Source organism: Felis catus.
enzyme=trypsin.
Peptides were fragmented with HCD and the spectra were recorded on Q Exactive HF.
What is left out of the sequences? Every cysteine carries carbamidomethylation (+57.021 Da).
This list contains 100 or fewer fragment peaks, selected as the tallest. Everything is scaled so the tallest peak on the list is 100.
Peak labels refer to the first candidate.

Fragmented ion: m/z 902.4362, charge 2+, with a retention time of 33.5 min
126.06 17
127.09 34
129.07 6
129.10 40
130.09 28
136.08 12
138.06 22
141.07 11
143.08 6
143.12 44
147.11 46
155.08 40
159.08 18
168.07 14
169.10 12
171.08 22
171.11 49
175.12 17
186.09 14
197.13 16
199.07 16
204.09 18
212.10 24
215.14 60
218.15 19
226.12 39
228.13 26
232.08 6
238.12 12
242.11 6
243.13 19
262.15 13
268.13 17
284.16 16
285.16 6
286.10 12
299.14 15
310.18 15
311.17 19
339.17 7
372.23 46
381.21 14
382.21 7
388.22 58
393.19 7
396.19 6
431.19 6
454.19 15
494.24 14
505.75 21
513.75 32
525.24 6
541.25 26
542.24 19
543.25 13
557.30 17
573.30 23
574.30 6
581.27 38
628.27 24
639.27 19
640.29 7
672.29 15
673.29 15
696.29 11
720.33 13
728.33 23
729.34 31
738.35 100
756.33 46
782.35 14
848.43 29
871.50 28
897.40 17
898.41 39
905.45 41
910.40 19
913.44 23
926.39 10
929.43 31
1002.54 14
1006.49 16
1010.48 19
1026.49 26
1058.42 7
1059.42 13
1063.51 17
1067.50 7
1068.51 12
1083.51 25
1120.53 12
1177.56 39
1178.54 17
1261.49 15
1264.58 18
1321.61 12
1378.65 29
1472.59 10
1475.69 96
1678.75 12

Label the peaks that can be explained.
ion	m/z
y1 +R	175.12
y2 +S	262.15
y3 +M	393.19
y4 +T	494.24
y5 +S	581.27
y8 +PGI	848.43
y9 +G	905.45
y10 +T	1006.49
y11 +G	1063.51
y12 +G	1120.53
y13 +G	1177.56
y14 +S	1264.58
y15 +G	1321.61
y16 +G	1378.65
y17 +P	1475.69
y17²⁺	738.35
b2 +AV	171.11
b3 +G	228.13
y17-H2O²⁺	729.34
b4-H2O	311.17
a2	143.12
internal PGG	212.10
internal PGGS	299.14

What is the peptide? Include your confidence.
AVGTPGGSGGGTGPGISTMSR
Certainty: 99%

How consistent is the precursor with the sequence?
Theoretical m/z 902.4363; mass error -0.1 ppm.